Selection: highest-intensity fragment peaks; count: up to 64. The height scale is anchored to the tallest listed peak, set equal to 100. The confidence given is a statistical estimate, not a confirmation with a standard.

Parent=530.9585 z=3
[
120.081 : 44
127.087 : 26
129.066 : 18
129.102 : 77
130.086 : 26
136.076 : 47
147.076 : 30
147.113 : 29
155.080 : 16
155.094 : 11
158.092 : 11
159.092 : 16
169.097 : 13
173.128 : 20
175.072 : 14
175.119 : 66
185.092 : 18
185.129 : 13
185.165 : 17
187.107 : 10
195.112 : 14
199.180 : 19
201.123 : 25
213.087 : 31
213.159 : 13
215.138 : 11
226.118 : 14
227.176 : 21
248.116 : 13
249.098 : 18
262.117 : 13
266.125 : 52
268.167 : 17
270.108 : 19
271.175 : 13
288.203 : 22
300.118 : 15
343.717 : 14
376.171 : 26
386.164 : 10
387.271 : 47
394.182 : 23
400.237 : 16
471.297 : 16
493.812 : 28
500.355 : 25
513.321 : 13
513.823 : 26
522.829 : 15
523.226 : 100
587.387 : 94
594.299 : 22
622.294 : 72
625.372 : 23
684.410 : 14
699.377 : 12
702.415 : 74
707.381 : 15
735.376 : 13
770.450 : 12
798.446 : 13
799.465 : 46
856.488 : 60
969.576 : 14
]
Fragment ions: 175.119: y1 | 288.203: y2 | 387.271: y3 | 500.355: y4 | 587.387: y5 | 702.415: y6 | 799.465: y7 | 400.237: y7++ | 856.488: y8 | 969.576: y9 | 266.125: b2 | 394.182: b3 | 523.226: b4 | 262.117: b4++ | 622.294: b5 | 735.376: b6 | 158.092: y1-NH3 | 271.175: y2-NH3 | 684.410: y6-H2O | 248.116: b2-H2O | 249.098: b2-NH3 | 376.171: b3-H2O | 594.299: a5 | 707.381: a6 | 127.087: int. GP-CO | 155.080: int. GP | 173.128: int. SI-CO | 185.092: int. PD-CO | 185.165: int. VL-CO | 201.123: int. SI | 213.087: int. PD | 213.159: int. VL | 268.167: int. LGP | 270.108: int. GPD | 300.118: int. PDS | 386.164: int. QQE
Peptide candidates:
1. HQQEVLGPDSIVLR, 0.99
Modifications: none | Elemental formula: C69H115N21O22 | Precursor error: +0.7 ppm | Explained intensity: 65% | Bonds covered: 12 of 13 | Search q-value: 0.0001 | Protein: CENP-V/GFA domain-containing protein (AA0117_g12246, A0A177DCA8) | Observed mass: 1589.854 Da | Termini: one end was not made by the enzyme

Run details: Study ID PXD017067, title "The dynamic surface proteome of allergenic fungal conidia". Sample conditions: organism: Alternaria alternata; material: resting conidia. Peptides were produced with trypsin as the protease. The measurements were made on Q Exactive.